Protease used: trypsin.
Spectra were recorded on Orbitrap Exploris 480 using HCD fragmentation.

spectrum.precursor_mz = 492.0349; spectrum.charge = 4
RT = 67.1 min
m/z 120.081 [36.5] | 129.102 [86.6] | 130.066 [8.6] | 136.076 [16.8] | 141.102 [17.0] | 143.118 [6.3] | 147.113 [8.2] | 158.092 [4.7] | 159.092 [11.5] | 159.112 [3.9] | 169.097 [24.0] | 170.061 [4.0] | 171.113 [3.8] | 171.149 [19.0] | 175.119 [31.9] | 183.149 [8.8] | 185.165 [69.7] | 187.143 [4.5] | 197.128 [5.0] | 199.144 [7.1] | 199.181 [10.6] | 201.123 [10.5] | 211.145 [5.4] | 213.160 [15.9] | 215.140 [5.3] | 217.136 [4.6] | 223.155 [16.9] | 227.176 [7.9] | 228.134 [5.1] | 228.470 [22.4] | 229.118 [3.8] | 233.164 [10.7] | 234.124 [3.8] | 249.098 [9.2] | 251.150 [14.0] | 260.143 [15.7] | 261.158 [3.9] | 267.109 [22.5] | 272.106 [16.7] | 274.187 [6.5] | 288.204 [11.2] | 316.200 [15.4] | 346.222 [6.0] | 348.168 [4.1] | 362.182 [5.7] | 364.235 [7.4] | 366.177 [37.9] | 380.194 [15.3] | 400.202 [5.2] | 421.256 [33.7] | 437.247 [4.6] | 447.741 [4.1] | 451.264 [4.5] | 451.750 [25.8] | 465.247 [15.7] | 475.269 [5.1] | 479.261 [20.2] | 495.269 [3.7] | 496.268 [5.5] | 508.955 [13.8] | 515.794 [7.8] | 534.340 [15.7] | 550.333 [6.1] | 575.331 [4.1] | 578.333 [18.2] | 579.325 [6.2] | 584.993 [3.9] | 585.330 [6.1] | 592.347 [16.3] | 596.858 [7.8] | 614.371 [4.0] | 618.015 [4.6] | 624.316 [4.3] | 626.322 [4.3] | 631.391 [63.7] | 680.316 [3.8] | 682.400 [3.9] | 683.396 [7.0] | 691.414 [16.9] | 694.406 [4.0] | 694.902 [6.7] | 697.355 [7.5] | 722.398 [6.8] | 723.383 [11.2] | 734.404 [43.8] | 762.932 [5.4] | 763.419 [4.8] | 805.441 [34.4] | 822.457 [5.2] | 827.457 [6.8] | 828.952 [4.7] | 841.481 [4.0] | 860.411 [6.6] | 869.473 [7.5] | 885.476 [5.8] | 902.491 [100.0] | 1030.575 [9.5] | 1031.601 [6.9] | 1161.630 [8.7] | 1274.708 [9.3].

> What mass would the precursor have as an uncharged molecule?
1964.110 Da, calculated as (m/z − 1.00728) × 4.

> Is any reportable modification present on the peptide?
No reportable modification.

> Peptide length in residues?
Residues: 17.

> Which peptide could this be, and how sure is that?
IVVEHIIMKPACPLFVR [very strong, 99%]

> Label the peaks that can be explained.
y8+ at 902.491; a2+ at 185.165; y5+ at 631.391; y6+ at 734.404; VEH internal at 366.177; imm(F) at 120.081; y7+ at 805.441; y3+ at 421.256; y1+ at 175.119; y8++ at 451.750; PA internal at 169.097; EH internal at 267.109; VEHI internal at 479.261; VV-CO internal at 171.149; b5+ at 578.333; PA-CO internal at 141.102; b6+ at 691.414; HI-CO internal at 223.155; PAC internal at 272.106; b2+ at 213.160; MK internal at 260.143; VVEH internal at 465.247; y4+ at 534.340; y5++ at 316.200; EHI internal at 380.194; HI internal at 251.150; y13+++ at 508.955; LF-CO internal at 233.164; II-CO internal at 199.181; VE-CO internal at 201.123; y9+ at 1030.575; y11+ at 1274.708; EH-H2O internal at 249.098; PL-CO internal at 183.149; y10+ at 1161.630; II internal at 227.176; y9++ at 515.794; HII internal at 364.235; VV internal at 199.144; y14++ at 827.457; y12++ M+1 at 694.902; y2+ at 274.187; a5+ at 550.333; y15+++ M+1 at 585.330; y8-NH3+ at 885.476; EHI-H2O internal at 362.182; y13++ at 762.932; PL internal at 211.145; KPAC internal at 400.202; y1-NH3+ at 158.092; y16+++ at 618.015; VEH-H2O internal at 348.168; y12++ at 694.406; y5-NH3+ at 614.371; LF internal at 261.158; y15+++ at 584.993; VE internal at 229.118

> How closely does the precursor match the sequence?
Error +0.1 ppm vs. calculated m/z 492.0349.

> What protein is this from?
Transmembrane protein 33 (TMEM33, P57088), residues 213 to 229.